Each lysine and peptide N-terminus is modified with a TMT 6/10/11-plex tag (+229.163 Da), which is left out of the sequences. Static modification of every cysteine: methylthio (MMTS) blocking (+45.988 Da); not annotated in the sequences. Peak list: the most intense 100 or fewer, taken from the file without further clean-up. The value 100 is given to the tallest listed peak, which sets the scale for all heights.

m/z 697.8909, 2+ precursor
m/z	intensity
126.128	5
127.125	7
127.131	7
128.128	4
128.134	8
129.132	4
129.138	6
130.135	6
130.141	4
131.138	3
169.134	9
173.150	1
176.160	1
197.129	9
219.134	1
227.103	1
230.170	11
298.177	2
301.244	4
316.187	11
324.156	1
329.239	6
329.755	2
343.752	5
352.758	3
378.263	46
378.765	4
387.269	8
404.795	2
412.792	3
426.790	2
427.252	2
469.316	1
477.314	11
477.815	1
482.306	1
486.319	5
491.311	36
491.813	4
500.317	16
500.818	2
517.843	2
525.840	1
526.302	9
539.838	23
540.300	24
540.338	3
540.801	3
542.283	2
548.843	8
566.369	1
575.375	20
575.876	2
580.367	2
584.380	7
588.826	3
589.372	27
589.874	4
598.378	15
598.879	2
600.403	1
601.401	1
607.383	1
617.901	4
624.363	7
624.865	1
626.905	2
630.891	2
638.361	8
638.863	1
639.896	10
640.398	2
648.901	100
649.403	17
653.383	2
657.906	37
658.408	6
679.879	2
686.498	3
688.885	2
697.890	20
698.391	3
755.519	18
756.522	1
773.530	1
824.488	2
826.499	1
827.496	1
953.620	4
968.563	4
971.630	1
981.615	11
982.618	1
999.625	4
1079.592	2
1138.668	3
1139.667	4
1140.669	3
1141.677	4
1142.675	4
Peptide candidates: {"VKS[Phospho]PEPVT": "99%"}
Molecular formula: C54[13C]8H106N11[15N]2O20P
Matched intensity: 60%
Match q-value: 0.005
Measured neutral mass: 1393.767 Da
Fragment matches: 219.134: y(2)+; 316.187: y(3)+; 542.283: y(5)+; 329.239: b(1)+; 686.498: b(2)+; 1079.592: b(5)+; 540.300: b(5)++; 588.826: b(6)++; 638.361: b(7)++; 298.177: y(3)-H2O+; 968.563: y(7)-H3PO4+; 755.519: b(3)-H3PO4+; 426.790: b(4)-H3PO4++; 981.615: b(5)-H3PO4+; 491.311: b(5)-H3PO4++; 539.838: b(6)-H3PO4++; 589.372: b(7)-H3PO4++; 301.244: a(1)+; 648.901: precursor-H3PO4++; 688.885: precursor-H2O++; 697.890: precursor++; 169.134: internal-PV-CO; 197.129: internal-PV; 227.103: internal-PE; 324.156: internal-PEP; 230.170: intact tag; 126.128: tag reporter; 127.125: tag reporter; 127.131: tag reporter; 128.128: tag reporter; 128.134: tag reporter; 129.132: tag reporter; 129.138: tag reporter; 130.135: tag reporter; 130.141: tag reporter; 131.138: tag reporter; 491.813: b(5)-H3PO4++ isotope; 540.338: b(6)-H3PO4++ isotope; 540.801: b(5)++ isotope; 589.874: b(7)-H3PO4++ isotope; 638.863: b(7)++ isotope; 649.403: precursor-H3PO4++ isotope; 698.391: precursor++ isotope; 756.522: b(3)-H3PO4+ isotope; 982.618: b(5)-H3PO4+ isotope

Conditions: Material from Mus musculus was analysed. Conditions of this sample: strain: C57BL/6J; material: quadriceps muscle; extract: TiO2 phosphopeptide enrichment (acetyl-lysine flow-through); sex: male; mixed groups: young, aged, aged + Corylin, pooled reference. Proteolysis was carried out with trypsin. The experiment used Orbitrap Fusion Lumos as its mass spectrometer.